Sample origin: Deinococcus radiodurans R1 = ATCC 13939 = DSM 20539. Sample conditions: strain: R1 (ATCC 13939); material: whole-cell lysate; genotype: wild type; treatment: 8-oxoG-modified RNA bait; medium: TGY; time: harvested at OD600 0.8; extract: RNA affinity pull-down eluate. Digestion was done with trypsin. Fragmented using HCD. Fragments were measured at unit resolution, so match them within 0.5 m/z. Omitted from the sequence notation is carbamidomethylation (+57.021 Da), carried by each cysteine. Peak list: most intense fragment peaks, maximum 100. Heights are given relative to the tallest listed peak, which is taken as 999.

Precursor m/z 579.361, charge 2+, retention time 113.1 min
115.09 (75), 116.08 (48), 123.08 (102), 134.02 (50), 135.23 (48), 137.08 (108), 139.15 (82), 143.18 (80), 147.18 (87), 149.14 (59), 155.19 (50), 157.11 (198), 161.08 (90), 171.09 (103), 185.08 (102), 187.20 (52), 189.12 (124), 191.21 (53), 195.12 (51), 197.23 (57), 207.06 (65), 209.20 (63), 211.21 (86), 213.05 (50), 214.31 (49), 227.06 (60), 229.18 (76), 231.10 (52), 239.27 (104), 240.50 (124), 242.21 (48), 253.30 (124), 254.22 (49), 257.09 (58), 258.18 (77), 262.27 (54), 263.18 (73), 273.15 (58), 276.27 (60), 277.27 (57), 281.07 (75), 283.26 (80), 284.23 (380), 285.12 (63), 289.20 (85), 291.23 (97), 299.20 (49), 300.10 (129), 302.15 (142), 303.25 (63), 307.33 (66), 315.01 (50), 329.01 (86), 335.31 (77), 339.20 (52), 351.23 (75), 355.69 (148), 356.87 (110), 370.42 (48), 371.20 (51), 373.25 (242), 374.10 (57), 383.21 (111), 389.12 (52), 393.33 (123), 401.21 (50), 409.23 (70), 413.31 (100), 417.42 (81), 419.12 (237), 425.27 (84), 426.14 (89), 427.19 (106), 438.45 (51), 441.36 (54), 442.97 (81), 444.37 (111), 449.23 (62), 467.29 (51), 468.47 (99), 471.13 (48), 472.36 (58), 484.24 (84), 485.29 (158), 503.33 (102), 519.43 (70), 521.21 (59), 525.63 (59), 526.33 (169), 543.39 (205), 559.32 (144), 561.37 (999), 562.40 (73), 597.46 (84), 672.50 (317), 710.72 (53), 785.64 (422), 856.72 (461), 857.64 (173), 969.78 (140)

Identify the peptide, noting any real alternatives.
STIAILDALLK
Confidence in the match: firm

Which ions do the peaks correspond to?
147.18 is y1, 161.08 is a2, 171.09 is b2-H2O, 189.12 is b2, 242.21 is y2-H2O, 284.23 is b3-H2O, 302.15 is b3, 373.25 is b4 or y3, 393.33 is y7²⁺, 444.37 is y4, 468.47 is b5-H2O, 559.32 is y5, 672.50 is y6, 785.64 is y7, 856.72 is y8, 857.64 is y8 iso1, 969.78 is y9

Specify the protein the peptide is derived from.
DNA helicase, SNF2/RAD54 family (DR_1259, Q9RUX1), residues 389 to 399.

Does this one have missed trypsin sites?
No missed sites.

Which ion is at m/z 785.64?
For m/z 785.64, the assignment is y7: the last 7 residues (ILDALLK), charge 1+.

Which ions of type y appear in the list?
y1, y4, y5, y6, y7, y8 and y9.